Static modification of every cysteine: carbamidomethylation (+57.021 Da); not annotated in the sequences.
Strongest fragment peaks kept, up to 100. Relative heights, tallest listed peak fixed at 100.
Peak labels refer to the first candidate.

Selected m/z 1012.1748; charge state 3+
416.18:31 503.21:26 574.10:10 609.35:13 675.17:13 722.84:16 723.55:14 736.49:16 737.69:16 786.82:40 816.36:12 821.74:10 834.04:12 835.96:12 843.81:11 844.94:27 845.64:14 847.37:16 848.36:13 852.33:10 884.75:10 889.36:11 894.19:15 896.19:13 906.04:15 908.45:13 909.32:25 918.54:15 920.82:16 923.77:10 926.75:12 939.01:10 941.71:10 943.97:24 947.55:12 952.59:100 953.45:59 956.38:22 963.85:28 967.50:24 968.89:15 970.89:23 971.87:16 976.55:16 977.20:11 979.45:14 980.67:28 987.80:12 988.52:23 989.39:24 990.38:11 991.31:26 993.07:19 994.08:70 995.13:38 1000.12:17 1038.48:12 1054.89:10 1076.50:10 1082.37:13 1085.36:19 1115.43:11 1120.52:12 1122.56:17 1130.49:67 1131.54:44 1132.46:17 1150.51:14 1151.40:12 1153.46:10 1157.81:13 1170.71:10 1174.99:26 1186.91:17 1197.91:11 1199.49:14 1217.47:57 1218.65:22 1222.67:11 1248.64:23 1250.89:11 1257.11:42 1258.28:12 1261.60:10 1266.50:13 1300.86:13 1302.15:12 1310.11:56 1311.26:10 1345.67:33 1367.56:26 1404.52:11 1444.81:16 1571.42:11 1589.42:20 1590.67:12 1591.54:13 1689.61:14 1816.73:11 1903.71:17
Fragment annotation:
y4 416.18
y5 503.21
y7 675.17
y9 847.37
y12 1130.49
y13 1217.47
y13^2 609.35
y14 1345.67
y15^2 722.84
y17^2 816.36
y25^2 1261.60
b16^2 844.94
b17 1816.73
b18^2 952.59
b26^2 1310.11
b16-18^2 835.96
b22-18^2 1120.52
b25-18^2 1257.11
y12 isotope 1131.54
y13 isotope 1218.65
Likeliest peptide: LSTPLQTNCTASESVVQSPSVATTASPATK isolated at M+1
Chance of being right: 70%
Alternative assignments: LSTPLQTN(+0.98)CTASESVVQSPSVATTASPATK, probability 10%; none of these, probability 20%
The extra dalton could be deamidation or an isotope peak.
Observed mass: 3033.503 Da (M+1 peak)

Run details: The proteins had been digested by trypsin. The method of fragmentation was CID. Fragment tolerance: 0.5 m/z.